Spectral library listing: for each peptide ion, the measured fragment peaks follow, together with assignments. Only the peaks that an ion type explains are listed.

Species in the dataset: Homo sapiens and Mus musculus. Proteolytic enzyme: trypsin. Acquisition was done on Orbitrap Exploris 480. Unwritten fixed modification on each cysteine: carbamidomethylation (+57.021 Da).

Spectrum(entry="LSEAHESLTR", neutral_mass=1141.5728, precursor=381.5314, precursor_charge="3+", peak_list=[(158.092, 15, "y1-NH3"), (173.128, 15, "a2"), (175.119, 38, "y1"), (181.108, 13, "int. AH-CO"), (189.087, 34, "int. SE-CO"), (201.123, 7, "b2"), (209.103, 23, "int. AH"), (217.082, 38, "int. SE"), (239.114, 6, "int. HE-CO"), (249.098, 5, "int. HE-H2O"), (259.140, 10, "y2-NH3"), (267.108, 13, "int. HE"), (276.166, 8, "y2"), (320.136, 7, "int. EAH-H2O"), (338.146, 11, "int. EAH"), (362.690, 6, "y6-H2O++"), (371.696, 79, "y6++"), (389.250, 9, "y3"), (407.214, 27, "y7++"), (425.178, 12, "int. SEAH"), (462.730, 10, "y8-H2O++"), (471.736, 5, "y8++"), (476.282, 59, "y4"), (506.246, 5, "y9-H2O++"), (515.251, 27, "y9++"), (587.314, 14, "y5-H2O"), (605.325, 100, "y5"), (724.372, 2, "y6-H2O"), (725.362, 2, "y6-NH3"), (736.326, 2, "b7-H2O"), (742.383, 33, "y6"), (754.335, 1, "b7"), (796.397, 1, "y7-NH3"), (813.420, 31, "y7"), (942.464, 1, "y8")])
Probability: 0.99

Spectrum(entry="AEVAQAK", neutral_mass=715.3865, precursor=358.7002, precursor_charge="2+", peak_list=[(129.102, 100, "y1-H2O"), (130.086, 40, "y1-NH3"), (147.113, 68, "y1"), (173.092, 96, "a2"), (201.087, 39, "b2"), (201.123, 26, "y2-NH3"), (218.150, 21, "y2"), (346.209, 12, "y3"), (400.221, 7, "y4-NH3"), (417.246, 29, "y4"), (499.292, 7, "y5-NH3"), (516.314, 84, "y5"), (627.347, 11, "y6-H2O"), (645.358, 22, "y6")])
Probability: 0.99